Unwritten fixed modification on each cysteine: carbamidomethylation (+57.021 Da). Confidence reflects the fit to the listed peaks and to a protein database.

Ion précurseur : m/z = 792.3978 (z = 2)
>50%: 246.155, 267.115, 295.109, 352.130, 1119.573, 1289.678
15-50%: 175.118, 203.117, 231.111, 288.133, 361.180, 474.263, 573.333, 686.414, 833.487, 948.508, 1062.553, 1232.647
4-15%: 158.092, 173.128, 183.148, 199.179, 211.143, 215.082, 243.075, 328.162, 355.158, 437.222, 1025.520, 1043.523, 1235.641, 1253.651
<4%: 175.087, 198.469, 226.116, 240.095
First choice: M[Oxidation]FGLGNDFIVIDAR
Confidence in the match: 99%
PTMs: oxidation on M1
Molecular formula: C71H110N18O21S
Mass error: -0.2 ppm
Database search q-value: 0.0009
Neutral mass: 1582.781 Da
Stretches of unproven order: M1-F2
Peaks accounted for: 158.09 y1-NH3, 175.12 y1, 231.11 b2-CH4SO, 246.16 y2, 267.12 a2, 288.13 b3-CH4SO, 295.11 b2, 352.13 b3, 361.18 y3, 474.26 y4, 573.33 y5, 686.41 y6, 833.49 y7, 948.51 y8, 1062.55 y9, 1119.57 y10, 1232.65 y11, 1289.68 y12

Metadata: Digestion was done with trypsin. Data acquired on Q Exactive.